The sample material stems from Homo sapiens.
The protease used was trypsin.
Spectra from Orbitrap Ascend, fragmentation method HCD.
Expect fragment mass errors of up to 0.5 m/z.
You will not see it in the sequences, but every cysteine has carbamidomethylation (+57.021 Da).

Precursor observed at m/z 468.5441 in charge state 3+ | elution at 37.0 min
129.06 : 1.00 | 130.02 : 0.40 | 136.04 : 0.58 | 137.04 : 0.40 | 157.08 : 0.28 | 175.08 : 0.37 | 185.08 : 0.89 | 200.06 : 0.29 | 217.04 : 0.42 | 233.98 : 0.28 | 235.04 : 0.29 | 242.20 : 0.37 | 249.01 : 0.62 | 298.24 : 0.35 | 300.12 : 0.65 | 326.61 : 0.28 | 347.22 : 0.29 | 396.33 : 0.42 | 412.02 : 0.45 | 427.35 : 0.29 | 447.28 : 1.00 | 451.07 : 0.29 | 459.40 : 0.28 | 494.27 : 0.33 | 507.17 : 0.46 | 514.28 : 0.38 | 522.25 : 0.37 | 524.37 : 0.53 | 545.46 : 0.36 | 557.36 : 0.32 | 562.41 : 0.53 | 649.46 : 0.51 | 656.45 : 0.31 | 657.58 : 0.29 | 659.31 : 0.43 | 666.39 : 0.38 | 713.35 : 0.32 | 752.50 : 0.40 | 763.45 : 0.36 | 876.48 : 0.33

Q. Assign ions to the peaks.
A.
185.08 → y_1 +R[Label:13C(6)15N(4)]
300.12 → y_2 +D
447.28 → y_3 +F
562.41 → y_4 +D
649.46 → y_5 +S
763.45 → y_6 +N
876.48 → y_7 +L
507.17 → y_8++ +H

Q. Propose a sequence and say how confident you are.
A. NFEHLNSDFDR[Label:13C(6)15N(4)]
Est. probability: 0.99

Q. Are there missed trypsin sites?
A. No missed sites.